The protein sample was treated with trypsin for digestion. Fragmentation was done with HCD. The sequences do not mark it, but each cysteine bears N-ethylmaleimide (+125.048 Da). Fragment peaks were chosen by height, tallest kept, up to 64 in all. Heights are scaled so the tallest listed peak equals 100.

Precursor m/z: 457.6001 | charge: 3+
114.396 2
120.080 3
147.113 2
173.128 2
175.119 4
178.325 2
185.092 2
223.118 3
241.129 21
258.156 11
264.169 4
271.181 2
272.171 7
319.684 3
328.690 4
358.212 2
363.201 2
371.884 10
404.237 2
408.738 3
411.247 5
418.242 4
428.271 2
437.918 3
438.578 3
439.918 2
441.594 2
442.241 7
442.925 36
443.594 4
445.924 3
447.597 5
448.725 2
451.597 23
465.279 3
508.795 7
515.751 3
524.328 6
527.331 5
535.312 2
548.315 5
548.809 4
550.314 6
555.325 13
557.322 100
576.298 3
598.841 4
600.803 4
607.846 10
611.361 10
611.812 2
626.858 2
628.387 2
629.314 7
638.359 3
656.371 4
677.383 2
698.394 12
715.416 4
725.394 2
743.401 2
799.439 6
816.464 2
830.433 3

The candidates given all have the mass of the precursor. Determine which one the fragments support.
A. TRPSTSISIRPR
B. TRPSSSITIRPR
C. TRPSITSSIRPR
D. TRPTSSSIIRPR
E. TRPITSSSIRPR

C, sequence TRPSITSSIRPR.

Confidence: 0.99
Assigned peaks: y1+ 175.119, internal-PS 185.092, b2-NH3+ 241.129, b2+ 258.156, y4++ 271.181, y2+ 272.171, b6-H2O++ 319.684, b6++ 328.690, y6++ 358.212, b7-H2O++ 363.201, y10+++ 371.884, y7++ 408.738, y3-NH3+ 411.247, y3+ 428.271, b4+ 442.241, precursor-H2O+++ 451.597, y8++ 465.279, y9++ 508.795, y4-NH3+ 524.328, a5+ 527.331, y10-H2O++ 548.315, y10-NH3++ 548.809, b10++ 550.314, b5+ 555.325, y10++ 557.322, b11++ 598.841, y5-NH3+ 611.361, y11-NH3++ 626.858, y5+ 628.387, b6-H2O+ 638.359, b6+ 656.371, y6-NH3+ 698.394, y6+ 715.416, b7-H2O+ 725.394, b7+ 743.401, y7-NH3+ 799.439, y7+ 816.464, b8+ 830.433